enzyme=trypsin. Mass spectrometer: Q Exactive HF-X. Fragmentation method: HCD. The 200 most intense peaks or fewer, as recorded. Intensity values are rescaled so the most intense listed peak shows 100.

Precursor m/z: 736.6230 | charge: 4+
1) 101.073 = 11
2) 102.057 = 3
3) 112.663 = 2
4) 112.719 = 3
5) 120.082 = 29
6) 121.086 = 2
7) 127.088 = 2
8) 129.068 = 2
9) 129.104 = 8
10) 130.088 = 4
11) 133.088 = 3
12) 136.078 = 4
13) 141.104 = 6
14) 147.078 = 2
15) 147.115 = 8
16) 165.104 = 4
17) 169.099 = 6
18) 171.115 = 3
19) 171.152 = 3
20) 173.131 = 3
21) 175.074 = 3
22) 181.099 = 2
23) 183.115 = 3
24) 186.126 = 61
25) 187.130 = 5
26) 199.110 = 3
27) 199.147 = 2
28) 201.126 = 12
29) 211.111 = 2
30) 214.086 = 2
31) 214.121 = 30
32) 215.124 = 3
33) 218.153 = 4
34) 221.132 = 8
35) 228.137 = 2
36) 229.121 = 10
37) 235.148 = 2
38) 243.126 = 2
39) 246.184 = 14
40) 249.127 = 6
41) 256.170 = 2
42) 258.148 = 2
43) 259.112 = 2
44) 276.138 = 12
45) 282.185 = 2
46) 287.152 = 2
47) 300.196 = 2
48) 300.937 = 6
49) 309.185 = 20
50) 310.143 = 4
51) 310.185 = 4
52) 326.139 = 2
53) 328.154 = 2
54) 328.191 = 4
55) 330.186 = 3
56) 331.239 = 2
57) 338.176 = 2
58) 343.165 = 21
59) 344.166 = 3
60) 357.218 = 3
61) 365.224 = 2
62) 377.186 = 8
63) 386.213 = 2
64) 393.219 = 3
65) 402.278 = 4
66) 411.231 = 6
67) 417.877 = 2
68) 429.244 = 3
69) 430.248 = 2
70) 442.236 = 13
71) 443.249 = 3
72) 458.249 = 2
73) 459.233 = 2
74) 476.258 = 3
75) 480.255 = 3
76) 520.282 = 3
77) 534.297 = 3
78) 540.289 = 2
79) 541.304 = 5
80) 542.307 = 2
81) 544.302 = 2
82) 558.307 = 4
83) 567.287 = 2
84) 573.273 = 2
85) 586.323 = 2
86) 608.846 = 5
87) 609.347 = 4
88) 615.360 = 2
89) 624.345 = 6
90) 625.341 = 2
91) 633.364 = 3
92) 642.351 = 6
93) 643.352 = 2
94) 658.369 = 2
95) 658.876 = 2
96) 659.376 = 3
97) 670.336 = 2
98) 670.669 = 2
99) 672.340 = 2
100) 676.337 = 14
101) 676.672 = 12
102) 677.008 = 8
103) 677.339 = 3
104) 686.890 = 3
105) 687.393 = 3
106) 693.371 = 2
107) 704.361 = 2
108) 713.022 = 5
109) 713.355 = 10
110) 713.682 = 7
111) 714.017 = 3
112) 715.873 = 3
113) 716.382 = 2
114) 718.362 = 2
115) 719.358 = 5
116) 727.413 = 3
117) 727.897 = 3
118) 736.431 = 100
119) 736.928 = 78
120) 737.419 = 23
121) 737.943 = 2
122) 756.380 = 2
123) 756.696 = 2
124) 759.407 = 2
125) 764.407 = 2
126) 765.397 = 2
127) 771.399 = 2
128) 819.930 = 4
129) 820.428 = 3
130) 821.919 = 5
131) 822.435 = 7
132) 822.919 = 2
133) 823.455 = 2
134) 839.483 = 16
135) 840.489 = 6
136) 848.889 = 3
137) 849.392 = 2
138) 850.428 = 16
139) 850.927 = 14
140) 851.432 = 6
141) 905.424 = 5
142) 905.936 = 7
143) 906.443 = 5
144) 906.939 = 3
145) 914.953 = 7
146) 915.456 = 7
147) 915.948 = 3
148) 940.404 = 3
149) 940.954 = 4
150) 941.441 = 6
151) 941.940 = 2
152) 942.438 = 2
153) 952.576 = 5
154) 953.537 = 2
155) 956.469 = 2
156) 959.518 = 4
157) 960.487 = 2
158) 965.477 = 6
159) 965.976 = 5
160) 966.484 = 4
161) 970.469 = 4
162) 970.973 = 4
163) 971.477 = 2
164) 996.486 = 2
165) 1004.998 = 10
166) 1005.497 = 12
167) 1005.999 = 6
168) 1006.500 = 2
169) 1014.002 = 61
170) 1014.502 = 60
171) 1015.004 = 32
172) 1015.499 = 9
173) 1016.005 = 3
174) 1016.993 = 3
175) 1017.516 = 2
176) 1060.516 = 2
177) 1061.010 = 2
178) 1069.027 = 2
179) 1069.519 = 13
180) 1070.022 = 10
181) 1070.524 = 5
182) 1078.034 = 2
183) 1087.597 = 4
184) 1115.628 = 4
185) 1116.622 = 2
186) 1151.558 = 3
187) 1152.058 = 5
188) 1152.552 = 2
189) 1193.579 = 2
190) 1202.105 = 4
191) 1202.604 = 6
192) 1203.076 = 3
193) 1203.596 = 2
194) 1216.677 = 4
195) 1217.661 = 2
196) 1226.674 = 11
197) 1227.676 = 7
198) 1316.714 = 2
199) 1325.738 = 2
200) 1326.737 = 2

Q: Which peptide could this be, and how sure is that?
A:
1. NVEVVTFQPTEGPDDLDKHYQEALAK (almost certain)

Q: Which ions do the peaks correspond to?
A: 101.073: imm(Q), 102.057: imm(E), 120.082: imm(F), 121.086: imm(F) iso1, 129.104: y1-H2O, 130.088: y1-NH3, 136.078: imm(Y), 147.115: y1, 171.115: int(PT-CO), 171.152: int(VV-CO), 181.099: int(PT-H2O), 186.126: a2, 187.130: a2 iso1, 199.110: int(PT), 199.147: int(VV), 201.126: y2-NH3, 211.111: int(VE-H2O), 214.121: b2, 215.124: b2 iso1, 218.153: y2, 221.132: int(TF-CO), 229.121: int(VE), 249.127: int(TF), 256.170: int(ALA), 276.138: int(FQ), 282.185: int(VVT-H2O), 300.196: int(VVT), 310.143: int(PTE-H2O), 326.139: b3-NH3, 328.154: int(PTE), 328.191: int(VEV), 331.239: y3, 343.165: b3, 344.166: b3 iso1, 357.218: int(LDK), 377.186: int(TFQ), 402.278: y4, 442.236: b4, 476.258: int(VTFQ), 480.255: y8^2, 541.304: b5, 542.307: b5 iso1, 544.302: y9^2, 567.287: y15^3, 624.345: b6-H2O, 642.351: b6, 643.352: b6 iso1, 658.369: y11^2, 658.876: y11^2 iso1, 659.376: y6, 676.337: y18^3, 676.672: y18^3 iso1, 677.008: y18^3 iso2, 677.339: y18^3 iso3, 715.873: y12^2, 771.399: b7-H2O, 821.919: y14^2, 822.435: y7, 850.428: y15^2, 850.927: y15^2 iso1, 851.432: y15^2 iso2, 905.936: y16-H2O^2, 906.443: y16-H2O^2 iso1, 906.939: y16-H2O^2 iso2, 914.953: y16^2, 915.456: y16^2 iso1, 956.469: y17-H2O^2, 959.518: y8, 965.477: y17^2, 965.976: y17^2 iso1, 966.484: y17^2 iso2, 1004.998: y18-H2O^2, 1005.497: y18-H2O^2 iso1, 1005.999: y18-H2O^2 iso2, 1006.500: y18-H2O^2 iso3, 1014.002: y18^2, 1014.502: y18^2 iso1, 1015.004: y18^2 iso2, 1015.499: y18^2 iso3, 1069.027: y19-H2O^2, 1069.519: y19-NH3^2, 1070.022: y19-NH3^2 iso1, 1070.524: y19-NH3^2 iso2, 1078.034: y19^2, 1087.597: y9, 1151.558: y20^2, 1152.058: y20^2 iso1, 1152.552: y20^2 iso2, 1193.579: y21-NH3^2, 1202.105: y21^2, 1202.604: y21^2 iso1

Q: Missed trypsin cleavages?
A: Missed cleavage count: 1; located after K18.

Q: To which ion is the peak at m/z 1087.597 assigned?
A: The peak at m/z 1087.597 is assigned to y9, which represents the last 9 residues (KHYQEALAK), charge 1+.

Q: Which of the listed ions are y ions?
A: y1, y2, y3, y4, y6, y7, y8, y9, y11, y12, y14, y15, y16, y17, y18, y19, y20 and y21.